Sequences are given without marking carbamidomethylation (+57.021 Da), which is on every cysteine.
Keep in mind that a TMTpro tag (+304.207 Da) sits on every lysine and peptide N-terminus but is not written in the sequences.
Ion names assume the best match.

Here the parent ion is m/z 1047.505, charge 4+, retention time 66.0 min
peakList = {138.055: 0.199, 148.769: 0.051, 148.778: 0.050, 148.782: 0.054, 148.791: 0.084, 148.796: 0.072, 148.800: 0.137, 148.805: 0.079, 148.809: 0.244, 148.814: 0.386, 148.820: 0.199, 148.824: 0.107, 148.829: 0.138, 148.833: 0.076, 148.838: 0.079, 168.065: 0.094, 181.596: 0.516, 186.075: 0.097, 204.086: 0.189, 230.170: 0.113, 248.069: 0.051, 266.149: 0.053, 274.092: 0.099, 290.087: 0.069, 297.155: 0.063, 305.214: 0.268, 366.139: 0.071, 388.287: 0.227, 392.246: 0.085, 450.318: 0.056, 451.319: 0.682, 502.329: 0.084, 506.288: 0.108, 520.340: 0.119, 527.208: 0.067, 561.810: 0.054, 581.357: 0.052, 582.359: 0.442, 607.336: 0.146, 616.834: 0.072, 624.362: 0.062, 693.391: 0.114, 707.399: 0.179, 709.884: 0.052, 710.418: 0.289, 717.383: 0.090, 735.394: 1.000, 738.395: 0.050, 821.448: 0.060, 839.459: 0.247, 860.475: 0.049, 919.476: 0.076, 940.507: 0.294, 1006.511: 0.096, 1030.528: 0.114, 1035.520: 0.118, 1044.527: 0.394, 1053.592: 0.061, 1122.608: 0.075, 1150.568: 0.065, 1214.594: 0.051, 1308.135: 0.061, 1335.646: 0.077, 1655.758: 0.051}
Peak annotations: 451.319 [y1 +K]; 582.359 [y2 +M]; 710.418 [y3 +Q]; 839.459 [y4 +E]; 940.507 [y5 +T]; 1053.592 [y6 +L]; 392.246 [b1 +S]; 506.288 [b2 +N]; 607.336 [b3 +T]; 735.394 [b4 +Q]; 919.476 [b6 +PS]; 1006.511 [b7 +S]; 1655.758 [b13]; 1044.527 [b14^2+ +K]; 1150.568 [b16^2+ +PD]; 1214.594 [b18^2+ +GA]; 693.391 [y3-17]; 821.448 [y4-18]; 1122.608 [y7-98]; 561.810 [y7-98^2+]; 709.884 [y10-98^2+]; 738.395 [y11-98^2+]; 717.383 [b4-18]; 1035.520 [b14-18^2+]; 707.399 [a4]; 248.069 [int(SC)]; 297.155 [int(PAQ)]; 502.329 [int(SK-18)]; 520.340 [int(SK)]; 527.208 [int(PDGAGE)]; 305.214 [whole tag]
Proposed sequence: SNTQPSSCSSEVSKPDGAGEGPAQS[Phospho]LTEQMK [0.99]
Molecular formula: C151[13C]21H284N41[15N]6O66PS2
Calculated monoisotopic mass: 4186.0017 Da
Species: Mus musculus

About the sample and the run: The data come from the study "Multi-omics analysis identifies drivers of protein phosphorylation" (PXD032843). The sample was sourced from Mus musculus. Experimental condition: strain: Collaborative Cross strains (mixed in multiplex); material: heart; treatment: fasted 6 hours; extract: Fe-NTA phosphopeptide enrichment; multiplexed samples: male and female mice of 58 Collaborative Cross strains plus pooled reference. Protease for the digest: trypsin. Acquired with HCD fragmentation.